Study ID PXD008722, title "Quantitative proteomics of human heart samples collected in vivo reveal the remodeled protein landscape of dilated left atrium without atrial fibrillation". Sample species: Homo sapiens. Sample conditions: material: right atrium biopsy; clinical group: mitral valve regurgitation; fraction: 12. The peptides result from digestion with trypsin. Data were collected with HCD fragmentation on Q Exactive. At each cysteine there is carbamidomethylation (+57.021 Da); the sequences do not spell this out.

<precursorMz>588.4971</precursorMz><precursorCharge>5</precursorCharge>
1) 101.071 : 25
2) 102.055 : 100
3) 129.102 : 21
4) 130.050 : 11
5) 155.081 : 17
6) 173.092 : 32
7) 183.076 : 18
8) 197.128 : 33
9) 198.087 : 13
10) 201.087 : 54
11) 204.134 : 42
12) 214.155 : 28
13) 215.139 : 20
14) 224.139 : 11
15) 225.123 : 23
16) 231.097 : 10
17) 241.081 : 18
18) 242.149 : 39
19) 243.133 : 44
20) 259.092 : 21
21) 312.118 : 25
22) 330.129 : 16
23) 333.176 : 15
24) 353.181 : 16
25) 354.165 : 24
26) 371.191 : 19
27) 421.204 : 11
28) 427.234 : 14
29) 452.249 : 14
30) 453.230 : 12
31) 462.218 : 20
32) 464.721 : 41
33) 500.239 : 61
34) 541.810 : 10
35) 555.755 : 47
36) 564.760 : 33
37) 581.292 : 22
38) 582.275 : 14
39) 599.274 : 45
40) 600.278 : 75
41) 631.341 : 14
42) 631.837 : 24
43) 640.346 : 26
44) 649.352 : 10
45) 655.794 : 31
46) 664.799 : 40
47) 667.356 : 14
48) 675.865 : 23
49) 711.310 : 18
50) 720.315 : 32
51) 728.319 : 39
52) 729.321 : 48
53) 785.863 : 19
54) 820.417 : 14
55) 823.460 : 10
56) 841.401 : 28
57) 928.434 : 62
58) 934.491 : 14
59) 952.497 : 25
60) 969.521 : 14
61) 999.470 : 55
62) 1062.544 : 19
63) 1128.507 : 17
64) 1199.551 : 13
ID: QLEVEKLELQSALEEAEASLEHEEGK
P(correct): 0.99
Modifications: none; Chemical formula: C125H204N32O49; Explained intensity: 88%; Bonds covered: 18 of 25; From protein: Myosin-6 (MYH6, P13533); Residues: 1534-1559; Precursor neutral mass: 2937.449 Da; Order not shown by the fragments: Q1-L2, V4-E8, Q10-S11, G25-K26
Peak annotations:
204.134  y_2
333.176  y_3
462.218  y_4
599.274  y_5
728.319  y_6
841.401  y_7
421.204  y_7²⁺
928.434  y_8
464.721  y_8²⁺
999.470  y_9
500.239  y_9²⁺
1128.507  y_10
564.760  y_10²⁺
1199.551  y_11
600.278  y_11²⁺
664.799  y_12²⁺
729.321  y_13²⁺
785.863  y_14²⁺
242.149  b_2
371.191  b_3
969.521  b_8
541.810  b_9²⁺
649.352  b_11²⁺
129.102  y_1-H2O
555.755  y_10-H2O²⁺
655.794  y_12-H2O²⁺
720.315  y_13-H2O²⁺
224.139  b_2-H2O
225.123  b_2-NH3
353.181  b_3-H2O
354.165  b_3-NH3
452.249  b_4-H2O
453.230  b_4-NH3
581.292  b_5-H2O
582.275  b_5-NH3
823.460  b_7-NH3
952.497  b_8-NH3
640.346  b_11-H2O²⁺
675.865  b_12-H2O²⁺
101.071  a_1
214.155  a_2
173.092  int(EA-CO)
183.076  int(EA-H2O)
201.087  int(EA)
215.139  int(LE-CO)
231.097  int(EE-CO)
241.081  int(EE-H2O)
243.133  int(LE)
259.092  int(EE)
312.118  int(EEA-H2O)
330.129  int(EEA)
102.055  immonium E